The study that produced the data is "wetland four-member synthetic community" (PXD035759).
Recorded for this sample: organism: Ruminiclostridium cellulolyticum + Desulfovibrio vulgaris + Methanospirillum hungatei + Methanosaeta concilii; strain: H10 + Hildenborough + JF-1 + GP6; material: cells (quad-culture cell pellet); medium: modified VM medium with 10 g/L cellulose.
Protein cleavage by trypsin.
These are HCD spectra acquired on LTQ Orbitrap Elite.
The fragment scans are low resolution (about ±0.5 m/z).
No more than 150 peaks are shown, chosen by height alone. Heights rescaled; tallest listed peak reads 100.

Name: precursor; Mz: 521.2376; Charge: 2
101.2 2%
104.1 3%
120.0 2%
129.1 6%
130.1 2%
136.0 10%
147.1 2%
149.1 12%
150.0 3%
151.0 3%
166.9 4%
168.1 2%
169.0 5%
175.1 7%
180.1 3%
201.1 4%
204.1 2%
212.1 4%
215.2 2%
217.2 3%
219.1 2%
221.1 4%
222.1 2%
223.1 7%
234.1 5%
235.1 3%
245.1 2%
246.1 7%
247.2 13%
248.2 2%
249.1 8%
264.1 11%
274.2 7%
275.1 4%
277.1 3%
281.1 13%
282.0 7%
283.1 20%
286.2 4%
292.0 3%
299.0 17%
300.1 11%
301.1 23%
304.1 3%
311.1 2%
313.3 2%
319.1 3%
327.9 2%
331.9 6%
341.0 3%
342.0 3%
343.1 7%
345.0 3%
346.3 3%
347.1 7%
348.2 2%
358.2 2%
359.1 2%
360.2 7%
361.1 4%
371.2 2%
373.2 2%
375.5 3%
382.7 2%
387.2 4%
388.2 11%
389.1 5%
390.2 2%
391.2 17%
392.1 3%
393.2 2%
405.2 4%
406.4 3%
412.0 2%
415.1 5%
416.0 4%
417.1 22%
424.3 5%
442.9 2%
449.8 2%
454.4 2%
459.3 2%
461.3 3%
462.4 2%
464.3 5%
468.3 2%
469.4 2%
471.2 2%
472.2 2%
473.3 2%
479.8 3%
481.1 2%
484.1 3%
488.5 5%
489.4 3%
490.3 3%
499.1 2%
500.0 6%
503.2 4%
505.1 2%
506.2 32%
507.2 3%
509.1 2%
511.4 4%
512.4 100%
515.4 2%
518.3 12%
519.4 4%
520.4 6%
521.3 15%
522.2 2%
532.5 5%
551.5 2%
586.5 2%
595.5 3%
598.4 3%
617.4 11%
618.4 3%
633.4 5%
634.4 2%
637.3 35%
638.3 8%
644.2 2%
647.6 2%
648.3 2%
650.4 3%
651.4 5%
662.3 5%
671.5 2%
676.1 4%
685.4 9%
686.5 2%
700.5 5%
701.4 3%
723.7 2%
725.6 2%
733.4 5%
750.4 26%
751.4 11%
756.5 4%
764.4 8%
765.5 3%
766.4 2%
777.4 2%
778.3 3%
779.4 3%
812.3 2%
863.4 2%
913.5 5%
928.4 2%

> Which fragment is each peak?
104.1 Imm-M, 136.0 Imm-Y, 175.1 y_1, 264.1 a_2, 274.2 b_2-H2O, 304.1 y_2, 387.2 b_3-H2O, 388.2 b_3-NH3, 391.2 y_3, 392.1 y_3 13C, 405.2 b_3, 506.2 y_4, 507.2 y_4 13C, 512.4 precursor-H2O²⁺, 518.3 b_4-H2O, 519.4 b_4-H2O 13C, 633.4 b_5-H2O, 634.4 b_5-H2O 13C, 637.3 y_5, 638.3 y_5 13C, 651.4 b_5, 750.4 y_6, 751.4 y_6 13C, 913.5 y_7

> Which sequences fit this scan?
QYLMDSER
Conf.: very high

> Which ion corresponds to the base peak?
The peak at m/z 512.4 is the ion precursor-H2O²⁺, which here means the whole peptide after loss of water.

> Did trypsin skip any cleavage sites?
No, none.